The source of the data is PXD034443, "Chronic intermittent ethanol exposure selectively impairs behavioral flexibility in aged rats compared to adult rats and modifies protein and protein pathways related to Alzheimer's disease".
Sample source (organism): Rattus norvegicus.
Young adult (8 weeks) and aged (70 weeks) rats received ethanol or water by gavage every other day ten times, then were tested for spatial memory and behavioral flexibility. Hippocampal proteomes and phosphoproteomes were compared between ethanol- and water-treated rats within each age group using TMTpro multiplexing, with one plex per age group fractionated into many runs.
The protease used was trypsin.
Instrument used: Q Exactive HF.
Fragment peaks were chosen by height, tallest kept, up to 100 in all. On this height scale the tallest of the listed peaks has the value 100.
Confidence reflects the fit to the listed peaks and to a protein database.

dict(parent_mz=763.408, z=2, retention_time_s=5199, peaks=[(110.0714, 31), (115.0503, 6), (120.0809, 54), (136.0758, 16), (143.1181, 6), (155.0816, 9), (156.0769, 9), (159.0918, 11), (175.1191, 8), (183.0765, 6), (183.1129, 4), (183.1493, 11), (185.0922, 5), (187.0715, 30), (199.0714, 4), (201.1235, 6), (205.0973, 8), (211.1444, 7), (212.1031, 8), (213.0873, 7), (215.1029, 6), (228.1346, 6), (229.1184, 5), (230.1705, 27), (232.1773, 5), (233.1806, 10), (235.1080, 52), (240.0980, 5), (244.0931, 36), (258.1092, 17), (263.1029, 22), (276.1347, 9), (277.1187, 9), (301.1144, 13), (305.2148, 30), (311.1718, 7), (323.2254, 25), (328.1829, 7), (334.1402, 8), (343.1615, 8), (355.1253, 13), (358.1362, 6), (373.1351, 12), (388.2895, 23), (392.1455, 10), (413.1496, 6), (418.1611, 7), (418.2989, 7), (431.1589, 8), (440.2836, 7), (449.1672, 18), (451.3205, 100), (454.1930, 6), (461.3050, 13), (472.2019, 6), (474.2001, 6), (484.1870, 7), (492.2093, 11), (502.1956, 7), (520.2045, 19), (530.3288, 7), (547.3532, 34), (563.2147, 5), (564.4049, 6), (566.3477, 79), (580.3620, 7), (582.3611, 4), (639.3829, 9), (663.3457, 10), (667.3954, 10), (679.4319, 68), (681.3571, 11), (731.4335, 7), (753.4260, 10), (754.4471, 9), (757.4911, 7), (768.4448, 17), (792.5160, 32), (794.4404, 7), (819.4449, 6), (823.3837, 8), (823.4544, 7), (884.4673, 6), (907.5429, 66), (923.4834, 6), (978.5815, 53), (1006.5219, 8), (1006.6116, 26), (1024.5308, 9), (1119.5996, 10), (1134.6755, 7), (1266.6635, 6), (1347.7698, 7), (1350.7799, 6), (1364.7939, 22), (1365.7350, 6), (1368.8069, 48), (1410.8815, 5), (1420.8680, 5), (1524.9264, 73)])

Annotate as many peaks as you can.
{"imm. F": 120.08, "int(GAV)": 228.13, "a2": 235.11, "int(EGA-18)": 240.10, "int(EGA)": 258.11, "b2": 263.10, "cleaved tag": 305.21, "int(FEG)": 334.14, "int(GAVD)": 343.16, "b3": 392.15, "b4-18": 431.16, "b4": 449.17, "y1": 451.32, "a5": 492.21, "b5-18": 502.20, "b5": 520.20, "y2": 566.35, "y3": 679.43, "y4": 792.52, "y5": 907.54, "y6": 1006.61, "y8": 1134.68}

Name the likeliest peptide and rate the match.
DFEGAVDLLDK(tmtpro) 0.99

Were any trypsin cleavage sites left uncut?
No missed cleavages.

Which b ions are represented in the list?
b2, b3, b4 and b5.

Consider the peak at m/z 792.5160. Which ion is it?
The ion at m/z 792.5160 is y4, corresponding to the last 4 residues (LLDK), charge 1+.